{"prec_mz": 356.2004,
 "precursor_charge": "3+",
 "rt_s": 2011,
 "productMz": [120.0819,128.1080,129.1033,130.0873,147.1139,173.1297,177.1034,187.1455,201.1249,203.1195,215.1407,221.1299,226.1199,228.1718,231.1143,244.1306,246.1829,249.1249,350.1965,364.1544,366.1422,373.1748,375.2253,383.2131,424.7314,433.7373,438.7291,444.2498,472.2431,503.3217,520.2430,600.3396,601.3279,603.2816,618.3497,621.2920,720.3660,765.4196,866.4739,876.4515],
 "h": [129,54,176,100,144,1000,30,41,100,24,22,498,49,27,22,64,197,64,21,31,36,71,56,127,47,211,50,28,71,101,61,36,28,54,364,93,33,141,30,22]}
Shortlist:
#1 SLTFDKEVK, probability 99%
Formula: C48H79N11O16
Matched intensity: 89%
Protein: Natural cytotoxicity triggering receptor 3 ligand 1 (NCR3LG1, Q68D85)
Order not fixed by the main ion series: S1-L2
Fragment annotation: 120.0819 -> imm. F, 129.1033 -> y1-H2O, 130.0873 -> y1-NH3, 147.1139 -> y1, 173.1297 -> a2, 187.1455 -> int. LT-CO, 201.1249 -> b2, 215.1407 -> int. LT, 221.1299 -> int. TF-CO, 228.1718 -> y2-H2O, 231.1143 -> int. TF-H2O, 244.1306 -> int. DK, 246.1829 -> y2, 249.1249 -> int. TF, 350.1965 -> parent-H2O^3, 364.1544 -> int. TFD, 373.1748 -> int. DKE, 375.2253 -> y3, 383.2131 -> y6^2, 424.7314 -> y7-H2O^2, 433.7373 -> y7^2, 472.2431 -> int. DKEV, 503.3217 -> y4, 520.2430 -> int. FDKE, 600.3396 -> y5-H2O, 601.3279 -> y5-NH3, 618.3497 -> y5, 765.4196 -> y6, 866.4739 -> y7

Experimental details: The analysed material came from Homo sapiens. Proteins were proteolysed with trypsin. Fragment ions were generated by HCD.